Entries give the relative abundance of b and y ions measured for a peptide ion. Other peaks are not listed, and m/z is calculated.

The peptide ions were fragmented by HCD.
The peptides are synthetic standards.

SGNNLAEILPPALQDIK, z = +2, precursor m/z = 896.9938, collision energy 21
147.113;1 = y1, 260.197;1 = y2,
373.147;2 = b4, 375.224;1 = y3,
486.231;9 = b5, 503.282;2 = y4,
557.268;6 = b6, 616.366;2 = y5,
686.310;7 = b7, 784.456;3 = y7,
799.394;16 = b8, 881.509;100 = y8,
912.479;39 = b9, 994.593;24 = y9,
1107.677;9 = y10, 1236.720;9 = y11,
1307.757;10 = y12

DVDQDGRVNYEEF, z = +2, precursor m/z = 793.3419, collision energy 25
166.086;67 = y1, 215.103;50 = b2,
295.129;41 = y2, 330.130;23 = b3,
424.171;18 = y3, 458.188;8 = b4,
500.228;15 = b9²⁺, 564.751;2 = y9²⁺,
573.215;12 = b5, 581.760;39 = b10²⁺,
587.235;14 = y4, 628.781;6 = y10²⁺,
646.281;36 = b11²⁺, 686.294;6 = y11²⁺,
701.278;5 = y5, 710.802;21 = b12²⁺,
786.338;29 = b7, 800.346;3 = y6,
885.406;41 = b8, 956.447;3 = y7,
999.449;64 = b9, 1013.469;21 = y8,
1128.496;32 = y9, 1162.512;64 = b10,
1256.554;11 = y10, 1291.555;100 = b11,
1371.581;27 = y11, 1420.598;20 = b12

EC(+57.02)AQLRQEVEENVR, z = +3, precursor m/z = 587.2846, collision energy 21
290.081;15 = b2, 323.661;7 = y5²⁺,
373.196;11 = y6²⁺, 388.230;7 = y3,
501.746;4 = y8²⁺, 508.235;11 = b8²⁺,
517.273;26 = y4, 557.769;7 = b9²⁺,
579.797;100 = y9²⁺, 636.339;89 = y10²⁺,
646.315;89 = y5, 700.368;48 = y11²⁺,
735.887;96 = y12²⁺, 745.384;37 = y6,
815.902;4 = y13²⁺, 874.427;11 = y7,
1002.485;7 = y8

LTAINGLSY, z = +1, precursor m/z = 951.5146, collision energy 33
182.081;10 = y1, 215.139;43 = b2,
269.113;53 = y2, 286.176;100 = b3,
399.260;37 = b4, 513.303;20 = b5,
570.325;77 = b6, 683.409;20 = b7,
770.441;7 = b8

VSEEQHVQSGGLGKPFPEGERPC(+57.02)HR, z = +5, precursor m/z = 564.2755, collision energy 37
175.119;16 = y1, 187.108;6 = b2,
312.178;1 = y2, 363.185;2 = y5²⁺,
379.845;2 = y9³⁺, 456.217;11 = y7²⁺,
461.219;2 = y11³⁺, 520.738;2 = y8²⁺,
569.261;42 = y4, 569.760;19 = b11²⁺,
598.634;1 = y16³⁺, 627.644;1 = y17³⁺,
642.799;10 = y10²⁺, 670.331;2 = y18³⁺,
691.325;100 = y11²⁺, 703.353;2 = y19³⁺,
710.310;7 = b6, 725.362;2 = y5,
749.040;3 = y20³⁺, 755.373;3 = y12²⁺,
783.883;12 = y13²⁺, 840.425;2 = y14²⁺,
840.921;1 = b16²⁺, 868.936;2 = y15²⁺,
897.447;3 = y16²⁺, 911.426;1 = y7,
940.963;6 = y17²⁺, 1004.992;4 = y18²⁺,
1054.526;2 = y19²⁺, 1137.522;1 = y9

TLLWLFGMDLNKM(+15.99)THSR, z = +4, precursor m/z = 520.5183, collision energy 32
175.119;9 = y1, 215.139;66 = b2,
262.151;6 = y2, 328.223;11 = b3,
399.210;4 = y3, 435.873;5 = y11³⁺,
445.219;4 = y7²⁺, 484.896;9 = y12³⁺,
500.258;8 = y4, 501.761;8 = y8²⁺,
514.302;11 = b4, 522.590;5 = y13³⁺,
559.275;14 = y9²⁺, 622.311;8 = y15³⁺,
624.795;11 = y10²⁺, 627.386;4 = b5,
647.293;9 = y5, 653.306;74 = y11²⁺,
726.840;100 = y12²⁺, 775.388;9 = y6,
783.382;80 = y13²⁺, 831.476;4 = b7,
876.421;12 = y14²⁺, 889.431;8 = y7,
1002.515;4 = y8, 1117.542;3 = y9,
1305.604;3 = y11

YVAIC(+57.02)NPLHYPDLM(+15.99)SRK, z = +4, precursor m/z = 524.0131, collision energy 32
147.113;6 = y1, 263.139;36 = b2,
269.144;1 = y4²⁺, 325.686;14 = y5²⁺,
334.176;7 = b3, 390.246;3 = y3,
431.726;10 = y7²⁺, 458.240;3 = y11³⁺,
496.254;1 = y12³⁺, 513.258;9 = y8²⁺,
537.281;4 = y4, 549.597;19 = y13³⁺,
581.787;20 = y9²⁺, 587.292;9 = y14³⁺,
610.971;9 = y15³⁺, 638.329;7 = y10²⁺,
643.994;1 = y16³⁺, 650.365;12 = y5,
686.856;59 = y11²⁺, 721.334;1 = b6,
743.877;28 = y12²⁺, 765.392;6 = y6,
823.893;100 = y13²⁺, 862.445;43 = y7,
880.435;9 = y14²⁺, 915.953;4 = y15²⁺,
1025.508;19 = y8, 1162.567;10 = y9

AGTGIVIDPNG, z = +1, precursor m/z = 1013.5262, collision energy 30
190.082;7 = y2, 230.114;2 = b3,
287.135;100 = y3, 400.219;57 = b5,
402.162;27 = y4, 499.287;48 = b6,
515.246;8 = y5, 612.372;10 = b7,
614.314;13 = y6, 727.398;19 = y7

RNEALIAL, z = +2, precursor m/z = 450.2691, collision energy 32
132.102;34 = y1, 203.139;30 = y2,
236.119;2 = b4²⁺, 292.661;1 = b5²⁺,
400.194;6 = b3, 471.231;20 = b4,
584.315;100 = b5, 697.399;60 = b6,
768.436;21 = b7

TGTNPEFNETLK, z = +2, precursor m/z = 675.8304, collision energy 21
147.113;5 = y1, 159.076;6 = b2,
260.124;10 = b3, 260.197;3 = y2,
361.245;4 = y3, 374.167;39 = b4,
471.220;1 = b5, 489.251;27 = y8²⁺,
490.287;3 = y4, 546.272;19 = y9²⁺,
596.796;11 = y10²⁺, 600.262;3 = b6,
604.330;9 = y5, 625.307;4 = y11²⁺,
747.331;2 = b7, 751.398;9 = y6,
880.441;5 = y7, 977.494;100 = y8,
1091.537;12 = y9, 1192.584;1 = y10,
1204.548;2 = b11

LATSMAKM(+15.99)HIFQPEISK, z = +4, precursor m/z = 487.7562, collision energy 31
147.113;23 = y1, 185.128;29 = b2,
234.145;40 = y2, 286.176;2 = b3,
287.166;22 = y5²⁺, 347.229;24 = y3,
459.234;6 = b12³⁺, 476.271;10 = y4,
494.241;17 = b9²⁺, 525.939;7 = y13³⁺,
549.801;5 = y9²⁺, 550.783;6 = b10²⁺,
554.950;11 = y14³⁺, 573.324;100 = y5,
588.632;20 = y15³⁺, 612.311;16 = y16³⁺,
623.318;8 = y10²⁺, 624.317;2 = b11²⁺,
687.366;6 = y11²⁺, 688.347;11 = b12²⁺,
701.383;10 = y6, 722.884;18 = y12²⁺,
788.405;21 = y13²⁺, 801.394;5 = b14²⁺,
831.921;26 = y14²⁺, 848.451;53 = y7,
961.535;8 = y8, 987.475;3 = b9,
1098.594;3 = y9